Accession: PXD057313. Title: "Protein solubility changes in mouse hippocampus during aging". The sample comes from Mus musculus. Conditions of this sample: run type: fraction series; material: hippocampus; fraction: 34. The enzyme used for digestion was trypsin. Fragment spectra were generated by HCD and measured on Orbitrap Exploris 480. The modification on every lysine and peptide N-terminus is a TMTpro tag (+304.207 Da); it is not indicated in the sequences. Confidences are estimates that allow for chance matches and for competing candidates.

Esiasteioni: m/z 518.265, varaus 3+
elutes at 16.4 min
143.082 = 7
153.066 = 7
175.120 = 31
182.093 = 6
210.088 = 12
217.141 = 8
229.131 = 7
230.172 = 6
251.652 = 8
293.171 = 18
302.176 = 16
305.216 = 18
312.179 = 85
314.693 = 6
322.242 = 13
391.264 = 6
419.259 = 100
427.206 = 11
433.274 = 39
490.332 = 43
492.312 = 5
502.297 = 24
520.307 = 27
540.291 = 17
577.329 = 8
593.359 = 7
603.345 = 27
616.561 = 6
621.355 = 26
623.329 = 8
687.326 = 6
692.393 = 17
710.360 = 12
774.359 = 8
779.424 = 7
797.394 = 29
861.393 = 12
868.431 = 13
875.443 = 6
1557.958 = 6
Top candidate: QSTASSM[Oxidation]LDHR
Estimated confidence: 99%
Modified residues: oxidation on M7; Intensity explained: 60%; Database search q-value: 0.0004; Source protein: Amyloid-beta A4 precursor protein-binding family A member 2 (Apba2, P98084); Taxon: Mus musculus; Measured neutral mass: 1551.773 Da; Residues whose order the peaks leave open: none
What each peak is:
y1	175.120
tag ion	305.216
y2	312.179
y3	427.206
b1	433.274
a2	492.312
b2-H2O	502.297
b2	520.307
y4	540.291
a3	593.359
b3-H2O	603.345
b3	621.355
y5-CH4SO	623.329
y5	687.326
b4	692.393
y6-CH4SO	710.360
y6	774.359
b5	779.424
y7-CH4SO	797.394
y7	861.393
y8-CH4SO	868.431